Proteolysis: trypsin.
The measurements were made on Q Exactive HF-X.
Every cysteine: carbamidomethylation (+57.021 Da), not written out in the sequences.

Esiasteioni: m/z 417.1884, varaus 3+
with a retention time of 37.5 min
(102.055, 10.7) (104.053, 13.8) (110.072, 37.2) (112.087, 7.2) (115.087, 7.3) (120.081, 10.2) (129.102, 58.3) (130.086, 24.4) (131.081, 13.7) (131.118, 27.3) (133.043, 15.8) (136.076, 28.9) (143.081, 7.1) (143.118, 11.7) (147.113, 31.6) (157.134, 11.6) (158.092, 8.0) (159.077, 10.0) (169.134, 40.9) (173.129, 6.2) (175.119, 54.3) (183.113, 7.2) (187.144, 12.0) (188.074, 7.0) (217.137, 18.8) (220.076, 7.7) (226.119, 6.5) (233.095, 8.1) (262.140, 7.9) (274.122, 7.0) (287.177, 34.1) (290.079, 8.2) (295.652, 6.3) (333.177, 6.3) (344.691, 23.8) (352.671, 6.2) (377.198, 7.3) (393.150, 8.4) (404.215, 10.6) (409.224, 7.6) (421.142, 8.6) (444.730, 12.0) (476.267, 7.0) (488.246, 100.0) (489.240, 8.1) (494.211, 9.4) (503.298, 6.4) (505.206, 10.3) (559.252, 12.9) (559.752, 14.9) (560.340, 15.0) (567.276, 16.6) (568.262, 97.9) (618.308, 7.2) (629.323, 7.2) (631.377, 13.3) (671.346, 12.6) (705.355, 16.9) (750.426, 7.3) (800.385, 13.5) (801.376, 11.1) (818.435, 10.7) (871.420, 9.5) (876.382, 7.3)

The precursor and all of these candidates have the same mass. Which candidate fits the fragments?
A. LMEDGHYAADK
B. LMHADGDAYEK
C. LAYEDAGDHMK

A, namely LMEDGHYAADK. Looking at matched b and y ions, we get 7 for A, 2 for B and 1 for C.

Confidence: almost certain
Assignments: imm(E) (102.06); imm(M) (104.05); imm(H) (110.07); y1-H2O (129.10); y1-NH3 (130.09); imm(Y) (136.08); y1 (147.11); a2 (217.14); y2 (262.14); y3 (333.18); y6(2+) (352.67); y4 (404.22); y9-H2O(2+) (494.21); y5 (567.28); y8 (876.38)